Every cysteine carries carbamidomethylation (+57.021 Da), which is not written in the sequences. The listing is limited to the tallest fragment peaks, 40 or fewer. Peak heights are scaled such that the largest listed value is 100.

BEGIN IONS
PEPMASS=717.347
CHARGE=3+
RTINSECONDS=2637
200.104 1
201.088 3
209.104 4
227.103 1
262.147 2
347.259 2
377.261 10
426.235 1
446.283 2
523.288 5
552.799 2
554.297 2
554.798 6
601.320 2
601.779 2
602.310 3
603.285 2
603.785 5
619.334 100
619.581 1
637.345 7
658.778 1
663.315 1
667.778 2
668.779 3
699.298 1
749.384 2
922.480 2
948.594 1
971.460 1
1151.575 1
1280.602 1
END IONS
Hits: no reliable match
Neutral mass: 2149.019 Da

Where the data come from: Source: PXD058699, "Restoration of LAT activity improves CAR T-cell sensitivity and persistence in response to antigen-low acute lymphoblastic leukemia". The sample under study is from Homo sapiens. Experimental condition: strain: Jurkat (CD22BBz CAR clone) co-incubated with NALM6; material: cells; time: 15 min co-incubation; extract: phosphopeptides (TiO2 and Fe-NTA enrichment); fraction: high pH fraction 6. The protease here was trypsin. Acquired on Q Exactive HF-X with HCD.